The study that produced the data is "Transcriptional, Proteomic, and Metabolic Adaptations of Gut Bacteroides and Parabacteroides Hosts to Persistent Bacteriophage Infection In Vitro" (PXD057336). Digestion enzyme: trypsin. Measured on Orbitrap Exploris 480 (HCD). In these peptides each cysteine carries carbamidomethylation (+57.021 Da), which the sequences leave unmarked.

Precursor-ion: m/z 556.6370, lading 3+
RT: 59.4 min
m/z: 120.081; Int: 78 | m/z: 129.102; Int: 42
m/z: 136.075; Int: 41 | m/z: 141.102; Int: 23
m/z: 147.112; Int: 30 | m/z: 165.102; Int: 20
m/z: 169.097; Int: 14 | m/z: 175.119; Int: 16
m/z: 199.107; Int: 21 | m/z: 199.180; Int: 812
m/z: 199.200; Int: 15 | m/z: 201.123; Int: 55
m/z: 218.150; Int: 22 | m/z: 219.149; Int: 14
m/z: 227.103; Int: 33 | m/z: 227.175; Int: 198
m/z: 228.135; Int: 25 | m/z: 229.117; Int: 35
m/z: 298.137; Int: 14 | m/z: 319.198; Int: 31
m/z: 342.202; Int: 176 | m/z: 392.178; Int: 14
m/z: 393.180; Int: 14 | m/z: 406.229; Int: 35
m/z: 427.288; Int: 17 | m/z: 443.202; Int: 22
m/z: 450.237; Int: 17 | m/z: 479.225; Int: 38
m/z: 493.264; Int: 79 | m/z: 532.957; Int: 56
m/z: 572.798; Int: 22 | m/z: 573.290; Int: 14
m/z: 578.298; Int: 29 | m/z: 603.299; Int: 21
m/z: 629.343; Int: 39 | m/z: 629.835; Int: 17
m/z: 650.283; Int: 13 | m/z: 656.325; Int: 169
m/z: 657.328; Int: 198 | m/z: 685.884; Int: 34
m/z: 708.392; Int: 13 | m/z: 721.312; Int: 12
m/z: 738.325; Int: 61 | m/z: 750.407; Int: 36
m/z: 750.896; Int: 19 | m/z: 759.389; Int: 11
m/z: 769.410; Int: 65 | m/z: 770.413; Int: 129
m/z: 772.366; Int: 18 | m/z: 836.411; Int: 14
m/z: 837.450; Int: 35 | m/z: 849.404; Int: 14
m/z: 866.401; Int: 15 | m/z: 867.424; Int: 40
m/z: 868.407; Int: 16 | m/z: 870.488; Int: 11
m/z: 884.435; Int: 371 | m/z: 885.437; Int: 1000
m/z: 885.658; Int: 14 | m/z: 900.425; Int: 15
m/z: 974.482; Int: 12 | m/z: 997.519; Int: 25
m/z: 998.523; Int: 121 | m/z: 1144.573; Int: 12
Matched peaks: 175.119 is y1, 603.299 is y5, 974.482 is y8, 1144.573 is y10, 572.798 is y10^2+, 629.343 is y11^2+, 685.884 is y12^2+, 750.407 is y13^2+, 532.957 is y14^3+, 169.097 is b2, 298.137 is b3, 141.102 is a2
Candidate: APEILGINEKGEEIR
Confidence in the match: strong
Molecular formula: C72H122N20O25; Calculated mass: 1666.8890 Da; Mass error: +0.1 ppm; Share of listed intensity explained: 6%; Cleavages seen: 8 of 14; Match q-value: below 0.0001; Source protein: thioredoxin-dependent peroxiredoxin (DWX27_03315, A0A412PG88)
Probably co-isolated: LIDIYSSTAK (2+), giving 147.112 is y1, 218.150 is y2, 227.175 is b2, 319.198 is y3, 342.202 is b3, 406.229 is y4, 656.325 is y6, 769.410 is y7, 884.435 is y8, 997.519 is y9